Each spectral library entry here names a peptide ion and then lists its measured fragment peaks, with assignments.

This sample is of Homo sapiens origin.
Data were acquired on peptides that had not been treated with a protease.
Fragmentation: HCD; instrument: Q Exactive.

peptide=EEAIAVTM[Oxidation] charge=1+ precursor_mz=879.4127
97.0283 : 34 | 127.0387 : 61 | 129.1019 : 59 | 138.0547 : 29 | 166.0531 : 355 y1
171.1124 : 58 AV internal | 185.1285 : 69 AI internal | 201.0867 : 116 EA internal | 201.1231 : 35 VT internal | 229.1181 : 31
249.0901 : 73 y2-H2O | 256.1656 : 98 AIA internal | 259.0922 : 112 b2 | 267.1007 : 999 y2 | 272.1601 : 74 AVT internal
284.1234 : 31 | 284.1968 : 29 IAV internal | 296.1608 : 39 EAI-H2O internal | 300.1556 : 42 | 312.1188 : 147
314.1705 : 82 EAI internal | 327.2387 : 31 | 330.1294 : 574 b3 | 348.1583 : 110 y3-H2O | 355.2335 : 60 AIAV internal
356.1447 : 35 | 358.1595 : 29 | 366.1692 : 305 y3 | 367.1977 : 86 | 371.1927 : 56
385.2070 : 105 EAIA internal | 385.2428 : 33 IAVT internal | 397.2077 : 180 | 401.1662 : 256 | 415.2184 : 116 a4
419.1956 : 151 y4-H2O | 425.2025 : 334 b4-H2O | 429.1974 : 98 | 437.2061 : 316 y4 | 443.2133 : 232 b4
456.2814 : 44 | 469.2279 : 55 | 472.2401 : 57 | 482.2238 : 32 | 484.2765 : 89
486.2553 : 140 a5 | 496.2395 : 293 b5-H2O | 497.2610 : 56 | 500.2345 : 357 | 514.2501 : 519 b5
542.2823 : 73 | 550.2906 : 84 y5 | 567.3116 : 34 | 568.2964 : 91 | 585.3247 : 83 a6
595.3087 : 58 b6-H2O | 601.2830 : 53 | 613.3183 : 223 b6 | 615.2981 : 35 | 621.3288 : 32 y6
696.3577 : 50 b7-H2O | 714.3668 : 48 b7 | 766.3541 : 33 | 861.3944 : 47 prec-H2O
Match confidence: 0.99

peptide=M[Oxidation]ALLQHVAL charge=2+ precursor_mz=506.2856
110.0711 : 734 imm(H) | 120.0806 : 350 | 127.0863 : 244 | 129.1020 : 470 | 132.1016 : 539 y1
133.0645 : 405 | 133.0856 : 306 | 136.0754 : 251 | 143.1178 : 93 VA-CO internal | 147.0472 : 102
155.0813 : 110 b2-CH4SO | 166.0861 : 124 | 171.1126 : 167 VA internal | 177.0545 : 147 | 177.1119 : 104
191.0847 : 999 a2 | 203.1389 : 327 y2 | 209.1396 : 97 HV-CO internal | 219.0797 : 875 b2 | 237.1347 : 253 HV internal
240.1339 : 135 | 266.1247 : 80 QH internal | 268.1655 : 195 b3-CH4SO | 304.1685 : 93 a3 | 309.6899 : 97
323.6871 : 783 | 332.1635 : 678 b3 | 336.6946 : 85 | 339.6387 : 82 | 340.1393 : 214
347.1720 : 93 b6-NH3²⁺ | 348.6475 : 126 | 349.1450 : 317 | 349.6528 : 220 | 355.6860 : 487 b6²⁺
359.2239 : 98 | 365.1922 : 131 QHV internal | 373.2210 : 440 | 379.2086 : 253 LQH internal | 391.2224 : 225
405.2195 : 181 b7²⁺ | 408.7394 : 329 | 439.2661 : 341 y4 | 449.2269 : 82 | 474.2865 : 244 prec-CH4SO²⁺
476.3001 : 83 | 478.2768 : 299 LQHV internal | 489.2907 : 113 | 492.2926 : 157 LLQH internal | 509.3081 : 143 b5-CH4SO
549.3138 : 276 | 550.2972 : 89 y5-NH3 | 567.3242 : 165 y5 | 573.3069 : 155 b5 | 591.3615 : 317
646.3661 : 211 b6-CH4SO | 647.3527 : 80 | 662.3976 : 296 | 680.4081 : 337 y6 | 710.3649 : 345 b6
793.4927 : 269 y7 | 809.4333 : 79 b7 | 864.5305 : 105 y8 | 874.5148 : 113
Match confidence: 0.99

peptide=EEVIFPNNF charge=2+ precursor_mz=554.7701
120.0805 : 999 imm(F) | 129.1019 : 253 | 132.1016 : 208 | 136.0755 : 101 | 166.0861 : 217 y1
167.0812 : 44 | 185.0918 : 66 | 185.1647 : 76 VI-CO internal | 195.0764 : 65 | 197.1283 : 90
212.1028 : 251 PN internal | 213.0869 : 92 | 213.1595 : 55 VI internal | 214.1548 : 145 | 217.1333 : 83 FP-CO internal
227.1025 : 77 | 231.0974 : 132 a2 | 241.0816 : 132 b2-H2O | 242.1498 : 55 | 243.1338 : 128
245.1283 : 84 FP internal | 246.0760 : 68 | 259.0923 : 356 b2 | 262.1184 : 53 y2-H2O | 263.1025 : 92 y2-NH3
277.1179 : 65 | 280.1285 : 88 y2 | 290.1133 : 143 | 309.1191 : 48 | 312.1549 : 112
316.1865 : 148 | 326.1459 : 155 PNN internal | 327.1295 : 160 | 336.7071 : 47 | 340.1499 : 219 b3-H2O
340.1862 : 104 | 358.1605 : 371 b3 | 359.1694 : 68 FPN internal | 377.1451 : 43 y3-NH3 | 406.1602 : 67
410.2414 : 63 | 411.1656 : 74 | 425.2407 : 116 | 429.1760 : 150 | 453.2335 : 134 b4-H2O
457.1710 : 183 | 471.2441 : 142 b4 | 473.2129 : 70 y4-H2O | 474.1973 : 217 y4-NH3 | 480.7738 : 52
491.2240 : 272 y4 | 505.2285 : 67 | 519.2453 : 50 | 552.2656 : 139 | 576.2451 : 62
593.2712 : 43 | 604.2385 : 45 | 618.3126 : 64 b5 | 621.2659 : 85 y5-NH3 | 638.2926 : 113 y5
700.4026 : 67 | 829.4475 : 46 | 847.4697 : 48 | 848.4695 : 48
Match confidence: 0.99

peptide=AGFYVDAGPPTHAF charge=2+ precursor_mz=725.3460
155.0808 : 45 GP internal | 166.0855 : 51 y1 | 169.1330 : 39 | 171.1123 : 44 | 183.1129 : 61
187.0706 : 39 DA internal | 201.1232 : 57 | 205.0966 : 39 GF internal | 209.1034 : 81 HA internal | 226.1179 : 40 AGP internal
226.1541 : 44 | 231.1120 : 109 | 235.1441 : 218 YV-CO internal | 240.1338 : 56 | 244.0919 : 39 DAG internal
247.1075 : 55 | 263.1381 : 88 YV internal | 276.1342 : 799 b3 | 283.1440 : 210 FY-CO internal | 311.1387 : 156 FY internal
313.1859 : 51 | 330.1808 : 91 | 337.1902 : 45 | 347.2061 : 45 | 365.1832 : 43
368.1598 : 144 GFY internal | 374.1821 : 245 y3 | 378.1660 : 98 YVD internal | 394.1757 : 75 | 411.2024 : 391 a4
433.2198 : 57 PPTH internal | 439.1972 : 215 b4 | 465.2474 : 49 | 467.2261 : 51 GFYV internal | 472.2251 : 40
475.2261 : 41 y4 | 490.2391 : 106 | 493.2421 : 77 | 504.2568 : 58 PPTHA internal | 510.2715 : 151 a5
525.2318 : 46 FYVD internal | 533.2789 : 43 | 538.2647 : 56 b5 | 561.2760 : 190 | 572.2829 : 149 y5
632.3191 : 70 | 648.3101 : 53 | 658.2922 : 53 | 669.3348 : 999 y6 | 676.3038 : 140
708.3333 : 56 | 747.3386 : 143 | 775.3685 : 76 | 797.3933 : 510 y8 | 846.4114 : 79
882.4563 : 40 | 894.4044 : 63 y9-H2O | 895.3948 : 53 | 912.4200 : 976 y9 | 993.4715 : 40 y10-H2O
1009.4729 : 39 | 1011.4887 : 639 y10 | 1045.5187 : 47 | 1174.5521 : 256 y11
Match confidence: 0.99

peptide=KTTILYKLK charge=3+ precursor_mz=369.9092
120.0806 : 286 | 129.1020 : 954 y1-H2O | 130.0497 : 139 | 130.0860 : 272 y1-NH3 | 132.1016 : 121
136.0754 : 437 imm(Y) | 147.1125 : 280 y1 | 158.0923 : 72 | 159.0762 : 65 | 170.0598 : 81
175.0712 : 262 | 175.1187 : 382 | 185.0556 : 68 | 186.0873 : 212 | 187.1440 : 77
197.1033 : 70 | 200.1410 : 109 | 203.0662 : 154 | 203.1022 : 70 | 255.1446 : 82
256.0927 : 171 | 260.1967 : 189 y2 | 272.1716 : 364 | 273.1191 : 68 | 274.1032 : 67
287.1789 : 86 | 292.1656 : 146 | 295.6717 : 66 | 304.1613 : 152 | 312.6879 : 510
313.1892 : 999 b3-H2O | 320.8264 : 190 | 331.1973 : 76 b3 | 351.7001 : 79 | 361.2176 : 234
364.2339 : 104 prec-NH3³⁺ | 364.8779 : 209 | 375.1805 : 79 | 388.1461 : 244 | 388.2916 : 143 y3
390.1930 : 87 | 391.2342 : 82 | 405.2497 : 94 LYK internal | 412.2067 : 145 | 415.1930 : 68
426.2692 : 76 b4-H2O | 427.2534 : 74 b4-NH3 | 432.2202 : 181 | 444.2813 : 156 b4 | 480.7344 : 86
491.2788 : 258 | 494.1845 : 829 | 497.7205 : 68 | 501.2298 : 121 | 505.7903 : 79
545.3052 : 93 | 551.3547 : 413 y4 | 552.2079 : 67 | 591.3233 : 66 | 607.2684 : 522
664.4387 : 248 y5 | 720.3531 : 128 | 745.4189 : 94 | 777.5237 : 98 y6
Match confidence: 0.85
Could also be: KTTLLYKLK (prob. 0.15)

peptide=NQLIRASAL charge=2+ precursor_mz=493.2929
110.0711 : 92 | 115.0501 : 105 | 120.0805 : 234 | 129.1019 : 328 | 132.0765 : 515
132.1015 : 680 y1 | 136.0754 : 157 | 166.0529 : 61 | 181.0605 : 117 | 182.0810 : 65
184.0717 : 68 | 197.1285 : 92 | 199.0712 : 98 | 203.1385 : 118 y2 | 209.0556 : 80
217.0818 : 571 | 226.0819 : 264 b2-NH3 | 229.1546 : 99 | 242.1499 : 102 | 243.1087 : 498 b2
243.1332 : 157 | 245.0767 : 347 | 280.1286 : 69 | 281.1547 : 76 | 281.6540 : 103
322.1402 : 70 | 326.2063 : 72 | 327.2107 : 79 | 329.1815 : 63 | 329.6812 : 194
330.1825 : 206 | 339.1663 : 66 b3-NH3 | 356.1926 : 139 b3 | 372.7035 : 81 | 378.7094 : 72
424.2618 : 60 | 427.2658 : 70 y8-H2O²⁺ | 475.7727 : 98 | 476.2677 : 106 | 478.7673 : 125
483.3035 : 86 | 500.3292 : 86 | 514.2607 : 194 | 517.3085 : 270 y5 | 559.3012 : 93
560.3038 : 173 | 561.3024 : 346 | 611.3618 : 70 | 612.3408 : 149 | 613.3311 : 133
629.3710 : 106 | 630.3926 : 684 y6 | 725.4277 : 328 | 727.3725 : 393 | 742.4574 : 222
743.4765 : 999 y7 | 754.4205 : 135 | 783.4490 : 67 b7 | 827.4362 : 139 | 837.4582 : 64 b8-NH3
838.4070 : 65 | 854.4937 : 115 | 855.4263 : 268 | 881.5167 : 108
Match confidence: 0.99